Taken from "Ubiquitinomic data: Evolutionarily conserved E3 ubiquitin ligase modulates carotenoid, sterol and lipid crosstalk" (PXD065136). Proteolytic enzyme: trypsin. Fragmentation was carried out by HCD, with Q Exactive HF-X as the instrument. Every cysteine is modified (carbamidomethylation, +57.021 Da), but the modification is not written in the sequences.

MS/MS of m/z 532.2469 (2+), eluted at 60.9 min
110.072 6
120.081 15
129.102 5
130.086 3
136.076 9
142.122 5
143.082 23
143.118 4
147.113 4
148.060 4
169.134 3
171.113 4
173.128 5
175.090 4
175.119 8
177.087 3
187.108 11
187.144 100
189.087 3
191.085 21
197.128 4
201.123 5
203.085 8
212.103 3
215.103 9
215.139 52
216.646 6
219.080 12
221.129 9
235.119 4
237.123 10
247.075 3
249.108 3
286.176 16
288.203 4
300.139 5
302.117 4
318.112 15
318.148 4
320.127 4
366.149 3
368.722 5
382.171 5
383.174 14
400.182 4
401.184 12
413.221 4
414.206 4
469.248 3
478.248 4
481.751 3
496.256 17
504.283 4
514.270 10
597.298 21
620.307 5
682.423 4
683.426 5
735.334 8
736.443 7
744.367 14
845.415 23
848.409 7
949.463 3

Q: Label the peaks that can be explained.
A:
- y1, 175.119
- y4, 496.256
- y5, 597.298
- y6, 744.367
- y7, 845.415
- b2, 219.080
- b3, 320.127
- y7-H2O^2, 414.206
- b3-H2O, 302.117
- a2, 191.085
- immonium F, 120.081

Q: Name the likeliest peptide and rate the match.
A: SMTFTSSFR
P(correct): 99%

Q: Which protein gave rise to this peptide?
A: Chromatin-remodelling complex, RSC SWI/SNF subunit Rsc7/Swp82 (A0A0F7SJ95), residues 183 to 191.

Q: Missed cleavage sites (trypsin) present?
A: No, none.

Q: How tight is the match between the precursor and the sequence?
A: Calc. m/z 532.2475, error -1.1 ppm.